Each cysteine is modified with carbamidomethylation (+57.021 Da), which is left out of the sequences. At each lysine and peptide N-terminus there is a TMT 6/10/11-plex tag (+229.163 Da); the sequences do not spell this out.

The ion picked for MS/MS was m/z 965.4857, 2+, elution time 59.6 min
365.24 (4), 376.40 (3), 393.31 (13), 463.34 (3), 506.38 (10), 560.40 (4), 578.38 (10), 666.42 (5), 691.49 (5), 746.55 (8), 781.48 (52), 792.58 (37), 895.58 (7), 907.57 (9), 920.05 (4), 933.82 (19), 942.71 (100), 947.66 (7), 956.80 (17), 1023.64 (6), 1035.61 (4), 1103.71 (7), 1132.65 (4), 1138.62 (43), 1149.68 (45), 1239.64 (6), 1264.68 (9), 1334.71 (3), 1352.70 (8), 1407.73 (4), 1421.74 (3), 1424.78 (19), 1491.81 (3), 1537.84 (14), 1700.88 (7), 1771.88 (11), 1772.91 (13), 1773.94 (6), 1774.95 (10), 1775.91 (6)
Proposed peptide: YICDNQDTIS(fo)SK
ID confidence: 70%
Lower-ranked matches: YICDNQDTISS(fo)K (prob. 20%)
Protein match: Albumin (ALB, P02769)
Protein positions: 286-297
Marked peaks for the first candidate: 365.24: a1 | 376.40: y1 | 393.31: b1 | 463.34: y2 | 506.38: b2 | 560.40: y3-H2O | 578.38: y3 | 666.42: b3 | 691.49: y4 | 781.48: b4 | 792.58: y5 | 895.58: b5 | 907.57: y6 | 956.80: parent-H2O 2+ | 1023.64: b6 | 1035.61: y7 | 1132.65: y8-NH3 | 1138.62: b7 | 1149.68: y8 | 1239.64: b8 | 1264.68: y9 | 1334.71: b9-H2O | 1352.70: b9 | 1407.73: y10-NH3 | 1424.78: y10 | 1537.84: y11

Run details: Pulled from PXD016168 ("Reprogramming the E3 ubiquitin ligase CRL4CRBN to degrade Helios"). Taxonomy: Homo sapiens. The sample: run type: fraction series; strain: Jurkat; material: cells; health: T-cell acute lymphoblastic leukemia cell line; time: 4 hours; tmt channels: vehicle (DMSO) x3, ALV1 1 µM, ALV2 1 µM; fraction: 11. For digestion, trypsin was used. Mass spectrometer: Orbitrap Fusion Lumos. Fragmentation method: CID. Low-resolution MS/MS; allow 0.5 m/z on fragment masses.